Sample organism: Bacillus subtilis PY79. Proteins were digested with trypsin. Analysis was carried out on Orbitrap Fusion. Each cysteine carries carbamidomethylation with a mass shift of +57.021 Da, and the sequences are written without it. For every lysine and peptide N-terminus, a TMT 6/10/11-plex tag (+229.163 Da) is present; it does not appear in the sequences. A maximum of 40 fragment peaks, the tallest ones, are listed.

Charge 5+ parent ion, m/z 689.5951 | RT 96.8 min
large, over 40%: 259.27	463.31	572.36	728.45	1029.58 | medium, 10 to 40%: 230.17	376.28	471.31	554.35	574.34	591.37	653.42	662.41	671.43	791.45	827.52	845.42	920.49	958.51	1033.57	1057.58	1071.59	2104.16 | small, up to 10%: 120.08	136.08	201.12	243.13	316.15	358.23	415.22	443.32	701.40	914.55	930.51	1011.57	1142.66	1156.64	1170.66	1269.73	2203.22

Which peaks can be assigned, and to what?
201.12 -> int(TV), 230.17 -> cleaved tag, 243.13 -> int(EI), 316.15 -> int(SDI), 358.23 -> b(2), 376.28 -> y(1), 415.22 -> int(VSDI), 443.32 -> a(3), 463.31 -> y(2), 471.31 -> b(3), 554.35 -> b(4)-H2O, 572.36 -> b(4), 574.34 -> y(3)-NH3, 591.37 -> y(3), 653.42 -> b(5)-H2O, 662.41 -> y(4), 671.43 -> b(5), 701.40 -> int(LDDK), 728.45 -> b(6), 791.45 -> y(5), 827.52 -> b(7), 914.55 -> b(8), 920.49 -> y(6), 1011.57 -> b(9)-H2O, 1029.58 -> b(9), 1033.57 -> y(7), 1142.66 -> b(10), 2104.16 -> y(14), 2203.22 -> y(15)

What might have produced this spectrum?
AGITVGVSDIVVLDDKQEILEEAQSK - very strong

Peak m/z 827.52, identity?
Ion: b(7). m/z: 827.52. Corresponds to the first 7 residues (AGITVGV), charge 1+.